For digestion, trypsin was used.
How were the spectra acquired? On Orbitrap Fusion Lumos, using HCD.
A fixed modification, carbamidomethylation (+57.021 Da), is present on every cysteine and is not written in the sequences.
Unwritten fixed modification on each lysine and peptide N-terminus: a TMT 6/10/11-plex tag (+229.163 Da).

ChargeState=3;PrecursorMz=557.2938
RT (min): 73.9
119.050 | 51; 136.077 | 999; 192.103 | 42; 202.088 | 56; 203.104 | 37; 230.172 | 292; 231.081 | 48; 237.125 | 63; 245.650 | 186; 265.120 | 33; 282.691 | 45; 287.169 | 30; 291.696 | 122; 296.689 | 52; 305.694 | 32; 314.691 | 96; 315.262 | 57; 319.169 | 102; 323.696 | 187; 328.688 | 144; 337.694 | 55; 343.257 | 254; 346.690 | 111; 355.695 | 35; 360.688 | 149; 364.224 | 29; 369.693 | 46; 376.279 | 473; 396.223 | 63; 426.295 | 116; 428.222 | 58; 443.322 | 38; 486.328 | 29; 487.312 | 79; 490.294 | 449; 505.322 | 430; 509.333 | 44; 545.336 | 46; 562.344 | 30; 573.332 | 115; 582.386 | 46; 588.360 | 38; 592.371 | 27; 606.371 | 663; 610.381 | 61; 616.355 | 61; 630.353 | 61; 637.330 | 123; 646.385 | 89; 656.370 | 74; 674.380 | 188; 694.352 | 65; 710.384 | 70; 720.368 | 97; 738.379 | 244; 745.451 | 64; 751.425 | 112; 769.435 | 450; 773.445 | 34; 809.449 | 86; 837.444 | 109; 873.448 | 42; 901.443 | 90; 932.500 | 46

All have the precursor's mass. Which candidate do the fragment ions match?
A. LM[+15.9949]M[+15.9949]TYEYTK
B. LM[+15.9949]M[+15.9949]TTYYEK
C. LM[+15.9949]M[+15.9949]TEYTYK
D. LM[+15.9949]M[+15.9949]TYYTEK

D, that is, LM[+15.9949]M[+15.9949]TYYTEK. Per candidate, the matched b and y ions number 8 for A, 7 for B, 6 for C and 10 for D.

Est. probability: 0.99
Assignments: 136.077 immonium Y | 606.371 y3+ | 376.279 y1+ | 769.435 y4+ | 490.294 b2+ | 505.322 y2+ | 230.172 intact tag | 343.257 b1+ | 738.379 b4+ | 674.380 b4-CH4SO+ | 637.330 b3+ | 426.295 b2-CH4SO+ | 573.332 b3-CH4SO+ | 751.425 y4-H2O+ | 837.444 b5-CH4SO+ | 720.368 b4-H2O+ | 901.443 b5+ | 487.312 y2-H2O+ | 710.384 a4+ | 237.125 TY-CO internal | 315.262 a1+ | 932.500 y5+ | 873.448 a5+ | 588.360 y3-H2O+ | 265.120 TY internal